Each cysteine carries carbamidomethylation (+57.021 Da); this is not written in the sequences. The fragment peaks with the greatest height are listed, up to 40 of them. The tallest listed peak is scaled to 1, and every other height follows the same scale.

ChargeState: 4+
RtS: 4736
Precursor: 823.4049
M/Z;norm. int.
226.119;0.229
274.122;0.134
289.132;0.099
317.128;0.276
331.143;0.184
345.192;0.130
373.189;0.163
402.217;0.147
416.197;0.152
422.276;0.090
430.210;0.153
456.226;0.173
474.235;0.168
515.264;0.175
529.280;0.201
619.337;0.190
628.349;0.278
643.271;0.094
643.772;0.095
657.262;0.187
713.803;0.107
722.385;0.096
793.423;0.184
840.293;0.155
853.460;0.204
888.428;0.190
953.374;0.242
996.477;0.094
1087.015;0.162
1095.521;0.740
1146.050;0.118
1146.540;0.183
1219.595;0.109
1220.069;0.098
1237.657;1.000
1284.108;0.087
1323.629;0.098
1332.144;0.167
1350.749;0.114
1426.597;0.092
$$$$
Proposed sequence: VVICGVPGAFTPTCDDNHLPSFIANADKFK (90%)
Molecular formula: C147H224N38O44S2 | Error: +0.1 ppm | Bond coverage: 11 of 29 | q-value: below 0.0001 | Taxon: Ectocarpus siliculosus | Measured neutral mass: 3289.590 Da | Order taken from the database: V1-G5, P7-A9, P12-T13, C14-H18, P20-I23, N25-D27, K28-K30
Assigned peaks:
422.276 → y3
722.385 → y6
793.423 → y7
1237.657 → y11
619.337 → y11^2
1350.749 → y12
996.477 → y17^2
1095.521 → y19^2
1146.050 → y20^2
1219.595 → y21^2
1332.144 → y24^2
888.428 → y24^3
529.280 → b5
628.349 → b6
853.460 → b9
1087.015 → y19-NH3^2
1323.629 → y24-NH3^2
226.119 → int PGA
274.122 → int IC
317.128 → int CGV
331.143 → int ICG
373.189 → int VIC
430.210 → int VICG
474.235 → int PGAFT

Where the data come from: The analysed material came from Ectocarpus siliculosus. The sample: strain: Ec32; material: histones from isolated nuclei; extract: acid-extracted histones, SDS-PAGE gel band, protease digest. Protease for the digest: trypsin. Acquisition: HCD on Q Exactive HF-X.